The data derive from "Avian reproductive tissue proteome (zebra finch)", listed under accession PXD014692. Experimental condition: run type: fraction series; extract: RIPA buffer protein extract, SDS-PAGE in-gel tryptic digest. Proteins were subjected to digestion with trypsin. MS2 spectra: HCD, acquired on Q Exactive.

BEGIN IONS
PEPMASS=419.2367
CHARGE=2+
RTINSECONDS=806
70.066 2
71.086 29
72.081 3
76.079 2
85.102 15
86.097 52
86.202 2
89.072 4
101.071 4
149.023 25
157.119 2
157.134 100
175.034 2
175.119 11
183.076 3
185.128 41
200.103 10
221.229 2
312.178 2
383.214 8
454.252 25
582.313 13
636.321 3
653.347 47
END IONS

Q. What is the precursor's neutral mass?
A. M = (m/z − 1.00728) × 2 = 836.459 Da.

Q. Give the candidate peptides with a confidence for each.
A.
1. AIAQAAHR (very high, 99%)

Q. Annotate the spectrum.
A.
86.097	imm L/I
101.071	imm Q
157.134	a2
175.119	y1
185.128	b2
200.103	int AQ
312.178	y2
383.214	y3
454.252	y4
582.313	y5
636.321	y6-NH3
653.347	y6

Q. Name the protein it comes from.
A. Proteasome subunit beta type-5 (PSMB5, A0A674GR65), residues 311 to 318 (shared; other genes: 6).

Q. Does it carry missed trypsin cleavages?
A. Missed sites: 0.